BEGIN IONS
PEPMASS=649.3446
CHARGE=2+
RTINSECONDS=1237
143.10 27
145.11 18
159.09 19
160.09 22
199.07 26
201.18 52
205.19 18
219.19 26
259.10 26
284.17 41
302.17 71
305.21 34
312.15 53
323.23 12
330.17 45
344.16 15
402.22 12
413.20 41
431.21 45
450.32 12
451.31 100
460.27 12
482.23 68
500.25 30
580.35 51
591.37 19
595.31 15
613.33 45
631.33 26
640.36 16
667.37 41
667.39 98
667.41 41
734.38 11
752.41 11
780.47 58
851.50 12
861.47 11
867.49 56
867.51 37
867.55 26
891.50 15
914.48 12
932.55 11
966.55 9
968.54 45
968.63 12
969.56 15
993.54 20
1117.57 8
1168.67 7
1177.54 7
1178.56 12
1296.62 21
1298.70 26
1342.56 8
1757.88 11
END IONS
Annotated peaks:
ion	m/z
y1 +K[iTRAQ8plex]	451.31
y2 +E	580.35
y3 +S	667.39
y4 +L	780.47
y5 +S	867.51
y6 +T	968.54
y8 +SL	1168.67
b3 +[Acetyl]-SSL	330.17
b4 +T	431.21
b6 +SL	631.33
b2-H2O	199.07
b3-H2O	312.15
b4-H2O	413.20
b6-H2O	613.33
a3	302.17
precursor-H2O++	640.36
intact tag	305.21
Likeliest peptide: [Acetyl]-SSLTSLSEK[iTRAQ8plex] (99%)
Elemental formula: C48[13C]7H96N13[15N]O21
Intensity explained: 49%
Bond coverage: 7 of 8
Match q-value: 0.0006
Source protein: Enoyl reductase (ER) domain-containing protein (Ahy_A03g015867, A0A445E1I0)
Species: Arachis hypogaea
Measured neutral mass: 1296.675 Da
Order not shown by the fragments: S2-L3

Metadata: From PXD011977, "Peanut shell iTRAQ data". Species: Arachis hypogaea. Conditions of this sample: run type: fraction series; material: shell; extract: high-pH reversed-phase peptide fraction; itraq channels: mixed treatment conditions. Proteolysis: trypsin. The measurements were made on TripleTOF 5600.